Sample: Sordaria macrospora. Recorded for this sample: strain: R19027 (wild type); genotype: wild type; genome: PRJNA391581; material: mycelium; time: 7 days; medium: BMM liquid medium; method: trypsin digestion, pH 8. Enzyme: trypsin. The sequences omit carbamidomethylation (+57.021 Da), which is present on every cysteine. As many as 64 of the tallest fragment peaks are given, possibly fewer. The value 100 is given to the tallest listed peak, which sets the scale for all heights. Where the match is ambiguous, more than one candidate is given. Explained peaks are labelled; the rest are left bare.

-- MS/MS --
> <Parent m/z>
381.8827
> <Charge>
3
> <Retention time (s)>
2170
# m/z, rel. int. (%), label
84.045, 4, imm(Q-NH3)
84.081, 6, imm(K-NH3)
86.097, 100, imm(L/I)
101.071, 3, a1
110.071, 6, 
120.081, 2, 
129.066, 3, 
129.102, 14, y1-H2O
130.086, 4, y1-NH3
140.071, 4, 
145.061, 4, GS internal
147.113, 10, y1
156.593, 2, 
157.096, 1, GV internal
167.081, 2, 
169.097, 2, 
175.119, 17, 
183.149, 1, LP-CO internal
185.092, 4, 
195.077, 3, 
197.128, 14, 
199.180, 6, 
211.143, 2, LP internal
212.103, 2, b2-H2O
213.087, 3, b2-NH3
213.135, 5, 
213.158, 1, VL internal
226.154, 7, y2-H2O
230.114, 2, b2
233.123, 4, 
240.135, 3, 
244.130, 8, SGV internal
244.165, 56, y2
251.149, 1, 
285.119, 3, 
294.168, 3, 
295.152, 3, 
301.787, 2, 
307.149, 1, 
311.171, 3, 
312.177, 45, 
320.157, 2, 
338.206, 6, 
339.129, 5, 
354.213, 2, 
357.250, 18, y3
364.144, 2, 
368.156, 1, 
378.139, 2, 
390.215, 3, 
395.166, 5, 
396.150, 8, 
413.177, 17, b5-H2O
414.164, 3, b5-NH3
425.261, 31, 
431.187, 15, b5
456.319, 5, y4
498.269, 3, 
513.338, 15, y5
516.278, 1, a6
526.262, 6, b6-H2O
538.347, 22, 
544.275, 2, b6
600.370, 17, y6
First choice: QTGSGLSGVLPK - 99%
PTMs: none
Elemental formula: C49H86N14O17
Theoretical neutral mass: 1142.6295 Da
Precursor error: -2.9 ppm
Share of listed intensity explained: 59%
Bonds covered: 8 of 11
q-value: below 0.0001
Residues whose order the peaks leave open: Q1-T2, G3-G5